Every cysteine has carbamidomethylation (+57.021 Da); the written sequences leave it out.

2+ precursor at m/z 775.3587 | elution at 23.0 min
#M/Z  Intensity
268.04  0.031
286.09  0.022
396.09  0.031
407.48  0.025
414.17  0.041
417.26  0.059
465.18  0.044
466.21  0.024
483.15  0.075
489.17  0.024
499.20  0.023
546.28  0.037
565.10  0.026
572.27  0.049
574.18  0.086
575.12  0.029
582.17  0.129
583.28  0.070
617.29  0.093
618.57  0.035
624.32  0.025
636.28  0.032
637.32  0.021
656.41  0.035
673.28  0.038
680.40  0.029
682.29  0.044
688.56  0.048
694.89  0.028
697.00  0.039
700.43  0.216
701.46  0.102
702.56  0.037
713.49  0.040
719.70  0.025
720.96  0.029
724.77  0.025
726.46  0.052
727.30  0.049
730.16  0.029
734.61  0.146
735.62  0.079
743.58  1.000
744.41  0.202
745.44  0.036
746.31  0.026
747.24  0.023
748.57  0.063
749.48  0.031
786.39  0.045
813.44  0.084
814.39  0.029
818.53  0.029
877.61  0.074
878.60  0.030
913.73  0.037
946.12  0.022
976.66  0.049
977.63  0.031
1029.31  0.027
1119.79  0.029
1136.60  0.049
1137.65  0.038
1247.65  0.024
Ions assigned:
- 268.04: b2-18
- 286.09: b2
- 396.09: b3-18
- 414.17: b3
- 417.26: y3
- 574.18: b4
- 575.12: b4+i
- 617.29: y5
- 673.28: b5
- 786.39: b6
- 877.61: y7
- 878.60: y7+i
- 1136.60: y9
- 1137.65: y9+i
Call: [Formyl]-EQQCVIM[Oxidation]AENRK, 85%
PTMs: formylation on the N-terminus and oxidation on M7 | Mass error: +0.2 ppm | Intensity explained: 16% | Bonds covered: 7 of 11 | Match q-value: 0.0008 | Stretches of unproven order: E1-Q2, A8-E9, N10-K12

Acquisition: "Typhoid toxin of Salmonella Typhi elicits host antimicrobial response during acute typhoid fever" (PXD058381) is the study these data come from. The biological material was derived from Homo sapiens. Plasma proteomics of human participants challenged with wild-type toxigenic or toxin-negative Salmonella Typhi, compared with uninfected baseline samples. The study asks which host proteins are released in response to typhoid toxin during bacteraemia. Recorded for this sample: material: blood plasma, immunodepleted of 14 abundant proteins. Protease used: trypsin. Which instrument and fragmentation? LTQ Orbitrap Elite and CID. Low-resolution MS/MS; allow 0.5 m/z on fragment masses.